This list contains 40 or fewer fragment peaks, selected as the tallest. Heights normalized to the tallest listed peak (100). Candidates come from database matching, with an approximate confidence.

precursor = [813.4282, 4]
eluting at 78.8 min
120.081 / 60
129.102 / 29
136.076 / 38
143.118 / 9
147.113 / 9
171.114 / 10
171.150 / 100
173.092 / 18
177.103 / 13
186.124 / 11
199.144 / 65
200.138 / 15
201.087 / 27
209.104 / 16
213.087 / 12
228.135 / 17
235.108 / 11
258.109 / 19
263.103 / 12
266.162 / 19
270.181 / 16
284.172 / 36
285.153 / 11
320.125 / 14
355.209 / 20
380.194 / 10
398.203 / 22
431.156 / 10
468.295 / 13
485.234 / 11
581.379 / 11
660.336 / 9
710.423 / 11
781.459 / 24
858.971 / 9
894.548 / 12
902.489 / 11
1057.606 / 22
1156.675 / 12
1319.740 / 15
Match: VVAEGFDFANGINISPDGKYVYIAELLAHK (0.99)
Modified residues: none | Elemental formula: C151H228N36O44 | Monoisotopic mass: 3249.6710 Da | Precursor mass error: +3.9 ppm | Explained intensity: 93% | Backbone bonds with an ion: 15 of 29
Peak assignments:
imm(F): 120.081
y1-18: 129.102
imm(Y): 136.076
internal-VA-28: 143.118
y1: 147.113
internal-VA: 171.114
a2: 171.150
internal-AE-28: 173.092
internal-GK: 186.124
b2: 199.144
internal-IN-28: 200.138
internal-AE: 201.087
internal-AH: 209.104
internal-PD: 213.087
internal-IN: 228.135
internal-FD-28: 235.108
internal-AEG: 258.109
internal-FD: 263.103
y2-18: 266.162
b3: 270.181
y2: 284.172
internal-GFD: 320.125
y3: 355.209
internal-PDGK: 398.203
y4: 468.295
y5: 581.379
internal-PDGKYV: 660.336
y6: 710.423
y7: 781.459
y15^2: 858.971
y8: 894.548
y16^2: 902.489
y9: 1057.606
y10: 1156.675
y11: 1319.740

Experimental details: Proteolysis: trypsin. Spectra were acquired by HCD fragmentation; the instrument was Q Exactive.